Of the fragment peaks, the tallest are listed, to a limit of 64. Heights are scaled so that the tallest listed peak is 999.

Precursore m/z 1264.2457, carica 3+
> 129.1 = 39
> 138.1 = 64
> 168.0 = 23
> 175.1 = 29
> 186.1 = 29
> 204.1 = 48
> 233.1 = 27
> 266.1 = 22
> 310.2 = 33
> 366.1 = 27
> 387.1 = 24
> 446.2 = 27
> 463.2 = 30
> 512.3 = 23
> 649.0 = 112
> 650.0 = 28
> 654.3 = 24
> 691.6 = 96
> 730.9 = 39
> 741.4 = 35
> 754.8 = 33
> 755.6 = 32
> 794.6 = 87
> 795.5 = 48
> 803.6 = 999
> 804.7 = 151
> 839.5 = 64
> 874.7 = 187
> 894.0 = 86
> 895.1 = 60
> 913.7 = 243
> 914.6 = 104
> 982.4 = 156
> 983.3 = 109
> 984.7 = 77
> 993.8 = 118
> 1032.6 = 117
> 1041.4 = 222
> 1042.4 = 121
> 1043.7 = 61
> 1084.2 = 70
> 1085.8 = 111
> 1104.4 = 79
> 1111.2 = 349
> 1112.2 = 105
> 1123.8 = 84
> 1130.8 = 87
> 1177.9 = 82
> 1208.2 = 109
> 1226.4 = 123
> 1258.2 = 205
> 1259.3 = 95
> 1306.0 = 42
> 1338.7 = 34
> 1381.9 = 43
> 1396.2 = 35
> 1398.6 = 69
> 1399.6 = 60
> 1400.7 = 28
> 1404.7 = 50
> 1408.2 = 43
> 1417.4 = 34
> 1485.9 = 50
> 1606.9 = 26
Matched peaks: 168.0 is y3++, 463.2 is y4, 1111.2 is y9, 1606.9 is y14, 803.6 is y14++, 839.5 is y15++, 1032.6 is y19++, 1130.8 is y21++, 1396.2 is y26++, 1177.9 is y33+++, 129.1 is y1-H2O, 446.2 is y4-NH3, 1123.8 is y31-H2O+++, 387.1 is b4-H2O, 982.4 is b9-H2O, 233.1 is a2, 1258.2 is p-H2O+++, 983.3 is b9-H2O M+1, 1112.2 is y9 M+1
Top hit: MESGYESSERNSSSPVSLDAAPPDSVN[Deamidated]VYRDQSTK
ID confidence: 0.35
Other candidates: MESGYESSERNSSSPVSLDAAPPDSVNVYRDQSTK via the M+1 peak 0.20; MESGYESSERNSSSPVSLDAAPPDSVNVYRDQ[Deamidated]STK 0.20; MESGYESSERNSSSPVSLDAAPPDSVNVYR[Deamidated]DQSTK 0.05; another sequence or form 0.20
Measured neutral mass: 3789.715 Da

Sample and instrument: The sample comes from Mus musculus. Recorded for this sample: strain: TX1072 female embryonic stem cell line or derived clone; material: embryonic stem cell nuclear extract; extract: anti-FLAG immunoprecipitation, on-bead digest. The digest was prepared with trypsin. The instrument in this experiment was Orbitrap Fusion; ions were fragmented by HCD. Expect fragment mass errors of up to 0.5 m/z.